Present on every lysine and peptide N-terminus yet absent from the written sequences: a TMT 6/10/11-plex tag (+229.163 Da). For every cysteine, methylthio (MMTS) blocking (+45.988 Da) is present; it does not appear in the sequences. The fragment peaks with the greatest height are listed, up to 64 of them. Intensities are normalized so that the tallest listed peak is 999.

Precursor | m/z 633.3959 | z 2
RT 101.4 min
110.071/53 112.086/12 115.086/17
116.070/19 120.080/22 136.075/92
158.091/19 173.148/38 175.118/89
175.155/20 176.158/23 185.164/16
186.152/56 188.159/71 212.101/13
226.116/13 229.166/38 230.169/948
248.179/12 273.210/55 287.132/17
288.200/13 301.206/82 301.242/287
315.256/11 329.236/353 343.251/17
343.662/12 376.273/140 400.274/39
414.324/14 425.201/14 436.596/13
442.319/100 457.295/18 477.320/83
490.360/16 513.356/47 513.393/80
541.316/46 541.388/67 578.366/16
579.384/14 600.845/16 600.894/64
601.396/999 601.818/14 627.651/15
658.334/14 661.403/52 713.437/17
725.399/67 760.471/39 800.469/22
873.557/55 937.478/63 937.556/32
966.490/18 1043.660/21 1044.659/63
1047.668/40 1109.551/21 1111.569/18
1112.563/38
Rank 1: VIVM[+15.9949]TTK
Confidence in the match: confident, 99%
PTMs: oxidation on M4
Error: -4.6 ppm
Share of listed intensity explained: 69%
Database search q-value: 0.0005
Neutral mass: 1264.777 Da
Fragment ions: 601.396 [p-64^2+] | 230.169 [whole tag] | 329.236 [b1] | 301.242 [a1] | 376.273 [y1] | 442.319 [b2] | 477.320 [y2] | 513.393 [a3] | 725.399 [y4] | 541.388 [b3] | 873.557 [y6-64] | 661.403 [y4-64] | 760.471 [y5-64] | 937.556 [y6] | 578.366 [y3] | 414.324 [a2]

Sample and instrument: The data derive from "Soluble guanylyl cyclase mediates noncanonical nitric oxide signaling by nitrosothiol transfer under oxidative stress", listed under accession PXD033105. The study's record names Mus musculus and Rattus norvegicus. Cleavage enzyme: trypsin. The instrument in this experiment was Q Exactive HF.